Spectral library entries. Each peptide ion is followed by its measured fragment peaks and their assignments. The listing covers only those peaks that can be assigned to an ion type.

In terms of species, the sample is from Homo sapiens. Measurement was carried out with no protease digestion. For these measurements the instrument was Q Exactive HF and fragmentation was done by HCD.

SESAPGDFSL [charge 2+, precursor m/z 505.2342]
70.066 34 P immonium
84.046 6 E-H2O immonium
86.098 100 L/I immonium
102.056 11 E immonium
120.082 71 F immonium
132.103 72 y1
189.089 45 a2
199.073 8 b2-H2O
201.125 7 y2-H2O
217.084 55 b2
219.136 51 y2
270.111 56 internal PGD
286.106 32 b3-H2O
304.116 14 b3
357.144 19 b4-H2O
417.181 17 internal PGDF
617.298 6 y6-H2O
635.309 19 y6
644.258 7 b7
Estimated probability: 99%

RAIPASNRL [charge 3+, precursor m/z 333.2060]
70.066 100 P immonium
86.098 28 L/I immonium
132.103 2 y1
141.103 5 internal PA-CO
169.099 4 internal PA
200.152 6 a2
219.647 3 b4++
228.148 20 b2
313.237 30 a3
320.185 5 y6-H2O++
329.190 7 y6++
341.232 77 b3
402.250 5 y3
489.282 30 y4
509.324 2 b5
542.308 6 y5-H2O
560.320 19 y5
657.372 4 y6
Estimated probability: 99%

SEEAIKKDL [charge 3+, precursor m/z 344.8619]
84.046 8 E-H2O immonium
84.082 23 K-NH3 immonium
86.098 100 L/I immonium
102.056 15 E immonium
132.103 11 y1
173.094 5 internal EA-CO
189.089 33 a2
201.089 3 internal EA
217.084 12 b2
231.100 7 internal EE-CO
241.084 4 internal EE-H2O
242.188 4 internal IK
247.131 3 y2
257.199 5 internal KK
259.094 3 internal EE
308.708 4 y5++
375.226 6 y3
399.743 17 y7-H2O++
408.749 6 y7++
464.265 16 y8-H2O++
473.271 4 y8++
503.323 14 y4
616.408 4 y5
687.451 3 y6
Estimated probability: 99%

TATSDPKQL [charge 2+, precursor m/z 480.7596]
70.066 32 P immonium
74.061 31 a1
84.046 11 Q-NH3 immonium
84.082 48 K-NH3 immonium
86.098 29 L/I immonium
101.072 18 Q immonium
132.103 12 y1
145.099 100 a2
161.094 8 internal TS-CO
171.078 5 internal TS-H2O
173.094 65 b2
189.089 7 internal TS
226.157 58 internal PK
242.152 12 y2-H2O
243.136 10 y2-NH3
260.163 16 y2
274.142 5 b3
286.106 6 internal TSD-H2O
304.116 5 internal TSD
341.185 5 internal DPK
354.217 13 internal PKQ
388.260 5 y3
458.194 7 b5-H2O
468.286 9 y4-NH3
471.753 3 prec-H2O++
485.312 46 y4
687.372 5 y6
788.423 10 y7
Estimated probability: 99%

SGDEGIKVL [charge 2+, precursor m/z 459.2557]
72.082 53 V immonium
84.046 9 E-H2O immonium
84.082 18 K-NH3 immonium
86.098 100 L/I immonium
88.041 6 D immonium
102.056 12 E immonium
117.067 37 a2
127.051 5 b2-H2O
132.103 76 y1
145.062 76 b2
231.172 13 y2
260.090 51 b3
300.158 6 internal EGI
302.101 15 internal GDE
359.268 30 y3
371.123 6 b4-H2O
398.280 24 internal GIKV
415.186 6 internal DEGI
428.145 7 b5-H2O
446.156 7 b5
529.375 15 y5
531.246 10 a6
541.230 7 b6-H2O
559.240 10 b6
640.409 5 y6-H2O
658.419 6 y6
786.407 5 b8
Estimated probability: 99%

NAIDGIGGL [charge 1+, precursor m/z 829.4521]
86.098 100 L/I immonium
132.103 14 y1
158.094 27 a2
171.114 14 y2-H2O
186.089 76 b2
189.125 6 y2
228.137 7 y3-H2O
246.147 28 y3
271.178 6 a3
285.158 12 internal GIGG
286.142 46 internal IDG
299.174 66 b3
300.158 10 internal AID
343.164 20 internal DGIG
357.179 9 internal AIDG
359.232 7 y4
396.190 12 b4-H2O
399.227 5 internal IDGI
414.202 14 b4
416.254 9 y5
443.229 8 a5
453.213 9 b5-H2O
454.197 33 b5-NH3
471.224 72 b5
513.272 7 y6-H2O
531.281 11 y6
556.316 18 a6
584.307 11 b6
811.438 5 prec-H2O
Estimated probability: 99%